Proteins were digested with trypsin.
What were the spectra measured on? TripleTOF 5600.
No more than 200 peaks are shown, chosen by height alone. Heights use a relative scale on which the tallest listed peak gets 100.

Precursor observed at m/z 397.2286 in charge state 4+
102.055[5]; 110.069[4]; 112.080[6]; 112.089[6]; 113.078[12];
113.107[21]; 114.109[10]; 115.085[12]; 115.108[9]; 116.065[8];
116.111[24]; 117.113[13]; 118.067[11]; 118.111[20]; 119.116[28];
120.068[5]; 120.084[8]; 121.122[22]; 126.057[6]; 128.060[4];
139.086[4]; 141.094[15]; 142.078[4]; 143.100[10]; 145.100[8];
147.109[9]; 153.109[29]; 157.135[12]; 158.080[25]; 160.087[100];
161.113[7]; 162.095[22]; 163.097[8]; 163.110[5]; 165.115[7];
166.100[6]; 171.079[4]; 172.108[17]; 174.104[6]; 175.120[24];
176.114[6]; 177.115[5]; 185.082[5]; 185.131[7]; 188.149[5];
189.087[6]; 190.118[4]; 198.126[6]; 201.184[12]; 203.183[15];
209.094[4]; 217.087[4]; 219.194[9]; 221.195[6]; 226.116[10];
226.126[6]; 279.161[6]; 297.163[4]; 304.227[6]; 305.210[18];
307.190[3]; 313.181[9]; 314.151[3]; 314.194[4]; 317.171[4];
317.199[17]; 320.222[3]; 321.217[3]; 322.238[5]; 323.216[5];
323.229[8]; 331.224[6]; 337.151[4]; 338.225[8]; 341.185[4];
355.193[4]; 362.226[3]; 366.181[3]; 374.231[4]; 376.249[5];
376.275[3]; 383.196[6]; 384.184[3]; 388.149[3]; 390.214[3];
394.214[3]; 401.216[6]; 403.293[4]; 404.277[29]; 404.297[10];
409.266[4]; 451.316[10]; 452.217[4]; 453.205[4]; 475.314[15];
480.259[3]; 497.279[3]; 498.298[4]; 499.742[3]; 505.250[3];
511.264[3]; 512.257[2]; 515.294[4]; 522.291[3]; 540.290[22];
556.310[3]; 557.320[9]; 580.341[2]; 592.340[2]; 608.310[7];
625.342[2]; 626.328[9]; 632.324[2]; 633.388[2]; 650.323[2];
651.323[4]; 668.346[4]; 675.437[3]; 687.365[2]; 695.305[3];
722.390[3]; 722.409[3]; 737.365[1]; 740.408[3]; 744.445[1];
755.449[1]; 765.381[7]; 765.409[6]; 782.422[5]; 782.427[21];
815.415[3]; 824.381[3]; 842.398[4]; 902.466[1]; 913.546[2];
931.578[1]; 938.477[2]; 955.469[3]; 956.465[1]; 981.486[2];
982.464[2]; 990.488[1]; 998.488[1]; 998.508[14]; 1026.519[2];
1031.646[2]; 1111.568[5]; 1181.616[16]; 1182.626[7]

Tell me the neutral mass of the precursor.
The neutral mass is 1584.885 Da, from (m/z − 1.00728) × 4.

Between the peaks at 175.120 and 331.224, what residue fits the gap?
The gap is 156.104, which matches arginine (R), residue mass 156.101.

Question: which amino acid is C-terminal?
Arginine, symbol R.

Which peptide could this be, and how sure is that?
- [+304.2054]-VALSEPQPERR, high

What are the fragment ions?
  102.055 imm. E
  113.107 reporter
  114.109 reporter
  115.108 reporter
  116.111 reporter
  117.113 reporter
  118.111 reporter
  119.116 reporter
  121.122 reporter
  175.120 y1
  279.161 y4^2+
  314.194 y2-17
  331.224 y2
  404.277 b1
  475.314 b2
  540.290 y4-17
  557.320 y4
  668.346 y5-17
  675.437 b4
  765.409 y6-17
  782.427 y6
  981.486 y8-17
  998.508 y8
  1111.568 y9

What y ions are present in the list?
y1, y2, y4, y6, y8 and y9.

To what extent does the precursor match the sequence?
m/z (calc) = 397.2295; error = -2.4 ppm.

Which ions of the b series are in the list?
b1, b2 and b4.

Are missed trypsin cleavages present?
1 missed, following R10.